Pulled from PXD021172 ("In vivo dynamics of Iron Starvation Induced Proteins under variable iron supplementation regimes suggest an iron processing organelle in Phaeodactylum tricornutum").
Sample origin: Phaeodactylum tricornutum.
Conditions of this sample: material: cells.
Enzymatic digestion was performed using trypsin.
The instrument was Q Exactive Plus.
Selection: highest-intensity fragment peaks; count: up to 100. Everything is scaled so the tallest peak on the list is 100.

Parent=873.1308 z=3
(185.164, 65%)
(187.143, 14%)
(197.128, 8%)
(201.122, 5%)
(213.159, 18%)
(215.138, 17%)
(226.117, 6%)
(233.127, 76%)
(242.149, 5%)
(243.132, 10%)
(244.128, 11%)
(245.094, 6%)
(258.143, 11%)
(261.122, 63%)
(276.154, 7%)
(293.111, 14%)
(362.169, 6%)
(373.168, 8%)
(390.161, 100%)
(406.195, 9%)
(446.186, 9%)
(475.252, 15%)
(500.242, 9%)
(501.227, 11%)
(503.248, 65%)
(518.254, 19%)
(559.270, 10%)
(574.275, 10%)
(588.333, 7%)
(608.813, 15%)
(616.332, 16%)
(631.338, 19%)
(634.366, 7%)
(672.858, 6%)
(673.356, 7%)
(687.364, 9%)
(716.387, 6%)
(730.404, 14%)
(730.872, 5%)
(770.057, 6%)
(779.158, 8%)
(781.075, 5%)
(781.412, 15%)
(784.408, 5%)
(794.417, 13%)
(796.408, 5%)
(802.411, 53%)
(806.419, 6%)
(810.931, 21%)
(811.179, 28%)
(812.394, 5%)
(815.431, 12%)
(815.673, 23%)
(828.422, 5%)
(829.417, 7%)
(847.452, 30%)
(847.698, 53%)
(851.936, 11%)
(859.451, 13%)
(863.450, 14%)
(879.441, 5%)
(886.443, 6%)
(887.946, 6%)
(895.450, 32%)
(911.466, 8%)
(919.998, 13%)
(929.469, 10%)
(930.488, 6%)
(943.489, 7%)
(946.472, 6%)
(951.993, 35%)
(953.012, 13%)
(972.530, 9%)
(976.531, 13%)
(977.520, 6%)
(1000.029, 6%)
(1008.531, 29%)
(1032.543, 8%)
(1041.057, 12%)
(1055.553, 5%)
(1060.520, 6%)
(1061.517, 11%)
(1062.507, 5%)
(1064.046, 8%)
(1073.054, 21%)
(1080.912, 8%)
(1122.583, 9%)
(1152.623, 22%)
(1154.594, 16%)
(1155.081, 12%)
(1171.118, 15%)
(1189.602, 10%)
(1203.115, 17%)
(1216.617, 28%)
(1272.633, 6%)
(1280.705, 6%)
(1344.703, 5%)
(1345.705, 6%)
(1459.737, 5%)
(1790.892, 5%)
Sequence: LVPYEIISDKDKPM[+15.9949]IEVIQNEK
Confidence in the match: firm
Modified residues: oxidation on M14 | Formula: C117H193N27O38S | Calculated monoisotopic mass: 2616.3721 Da | Mass error: -0.6 ppm | Intensity explained: 55% | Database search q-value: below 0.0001 | Protein: BiP (Q41074) | Position in protein: 117-138 | Precursor neutral mass: 2616.371 Da | Order not fixed by the main ion series: L1-V2, P13-M14, Q19-N20, E21-K22
Peak assignments: 185.164 (a2); 213.159 (b2); 258.143 (y2-H2O); 276.154 (y2); 373.168 (y3-NH3); 390.161 (PYE internal); 406.195 (YEI internal); 446.186 (SDKD internal); 500.242 (y4-H2O); 501.227 (y4-NH3); 503.248 (PYEI internal); 518.254 (y4); 608.813 (y10(2+)); 616.332 (PYEII internal); 631.338 (y5); 672.858 (y11(2+)); 673.356 (y11(2+) M+1); 730.404 (y6); 770.057 (y19(3+)); 794.417 (y13(2+)); 802.411 (y20(3+)); 851.936 (y14(2+)); 859.451 (y7); 863.450 (y15-CH4SO(2+)); 886.443 (y15-H2O(2+)); 895.450 (y15(2+)); 919.998 (y16-CH4SO(2+)); 951.993 (y16(2+)); 972.530 (y8); 976.531 (y17-CH4SO(2+)); 1000.029 (y17-NH3(2+)); 1008.531 (y17(2+)); 1041.057 (y18-CH4SO(2+)); 1064.046 (y18-H2O(2+)); 1073.054 (y18(2+)); 1122.583 (y19-CH4SO(2+)); 1152.623 (y10-CH4SO); 1154.594 (y19(2+)); 1171.118 (y20-CH4SO(2+)); 1203.115 (y20(2+)); 1216.617 (y10); 1344.703 (y11); 1345.705 (y11 M+1); 1459.737 (y12)